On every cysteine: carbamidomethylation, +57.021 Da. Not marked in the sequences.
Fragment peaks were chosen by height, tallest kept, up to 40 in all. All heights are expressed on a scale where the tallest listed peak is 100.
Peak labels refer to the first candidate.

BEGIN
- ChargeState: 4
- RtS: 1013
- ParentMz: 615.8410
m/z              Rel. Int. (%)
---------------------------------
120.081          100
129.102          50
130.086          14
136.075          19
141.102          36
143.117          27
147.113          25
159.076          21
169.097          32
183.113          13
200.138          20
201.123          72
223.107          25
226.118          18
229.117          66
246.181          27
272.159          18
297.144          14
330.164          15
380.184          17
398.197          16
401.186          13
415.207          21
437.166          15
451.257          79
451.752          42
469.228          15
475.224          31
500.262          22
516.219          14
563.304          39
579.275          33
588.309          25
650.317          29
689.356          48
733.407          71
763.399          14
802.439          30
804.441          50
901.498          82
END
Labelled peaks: 147.11 is y1 | 246.18 is y2 | 563.30 is y5 | 733.41 is y7 | 804.44 is y8 | 901.50 is y9 | 451.26 is y9++ | 229.12 is b2 | 330.16 is b3 | 129.10 is y1-H2O | 130.09 is y1-NH3 | 201.12 is a2 | 141.10 is int AP-CO | 159.08 is int TG | 169.10 is int AP | 226.12 is int PAG | 272.16 is int TGI | 401.19 is int PGM(ox)V | 120.08 is imm F
Suggested sequence: VETGIIKPGM(ox)VVTFAPAGLSTEVK
Conf.: probable
Competing matches: none
Monoisotopic mass: 2459.3345 Da; Precursor error: +0.1 ppm; Explained intensity: 63%; Backbone bonds with an ion: 8 of 23; Measured neutral mass: 2459.335 Da; Residues the ladder does not order: V1-E2, G4-A15, G18-L19, S20-E22

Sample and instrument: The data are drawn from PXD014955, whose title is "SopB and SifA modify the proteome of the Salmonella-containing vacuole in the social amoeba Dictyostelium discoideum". The study's record names Dictyostelium discoideum and Salmonella enterica subsp. enterica serovar Typhimurium str. 14028S. Digestion was done with trypsin. The peptide ions were fragmented by HCD; the mass spectrometer was Q Exactive.